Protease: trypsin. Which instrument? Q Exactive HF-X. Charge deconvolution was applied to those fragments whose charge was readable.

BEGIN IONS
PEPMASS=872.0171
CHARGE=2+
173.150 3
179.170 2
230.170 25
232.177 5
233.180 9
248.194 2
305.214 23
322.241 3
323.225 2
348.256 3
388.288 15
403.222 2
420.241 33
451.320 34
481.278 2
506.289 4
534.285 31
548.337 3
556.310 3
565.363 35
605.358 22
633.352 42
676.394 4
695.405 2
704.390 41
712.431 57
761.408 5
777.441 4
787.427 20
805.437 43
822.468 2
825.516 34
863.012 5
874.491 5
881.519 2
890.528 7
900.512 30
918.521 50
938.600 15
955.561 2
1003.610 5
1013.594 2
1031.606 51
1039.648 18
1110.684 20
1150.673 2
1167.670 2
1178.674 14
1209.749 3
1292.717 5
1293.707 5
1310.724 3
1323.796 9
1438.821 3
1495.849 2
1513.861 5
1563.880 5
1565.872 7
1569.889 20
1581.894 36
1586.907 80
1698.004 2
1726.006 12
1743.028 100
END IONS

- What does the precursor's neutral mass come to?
  Taking the proton mass 1.00728 off the m/z and then multiplying by 2 gives 1742.020 Da.

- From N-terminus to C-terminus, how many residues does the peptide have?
  Peptide length = 10 residues.

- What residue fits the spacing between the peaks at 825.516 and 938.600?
  Here the gap is 113.084, a match for leucine or isoleucine (L/I) with its residue mass of 113.084.

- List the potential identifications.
  1) [TMTpro]-DNVATLIFNK[TMTpro] (99%)

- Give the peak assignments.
  305.21: tag ion
420.24: b(1)
451.32: y(1)
506.29: a(2)
534.29: b(2)
548.34: y(2)-NH3
565.36: y(2)
605.36: a(3)
633.35: b(3)
676.39: a(4)
695.41: y(3)-NH3
704.39: b(4)
712.43: y(3)
777.44: a(5)
787.43: b(5)-H2O
805.44: b(5)
825.52: y(4)
863.01: parent-H2O^2+
890.53: a(6)
900.51: b(6)-H2O
918.52: b(6)
938.60: y(5)
1003.61: a(7)
1013.59: b(7)-H2O
1031.61: b(7)
1039.65: y(6)
1110.68: y(7)
1150.67: a(8)
1178.67: b(8)
1209.75: y(8)
1292.72: b(9)
1323.80: y(9)
1743.03: parent

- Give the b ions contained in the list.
  b1, b2, b3, b4, b5, b6, b7, b8 and b9.

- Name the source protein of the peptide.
  Titin (TTN, A0A9F5I8Y1), residues 5682 to 5691.

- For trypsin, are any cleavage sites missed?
  None were missed.

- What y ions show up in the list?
  y1, y2, y3, y4, y5, y6, y7, y8 and y9.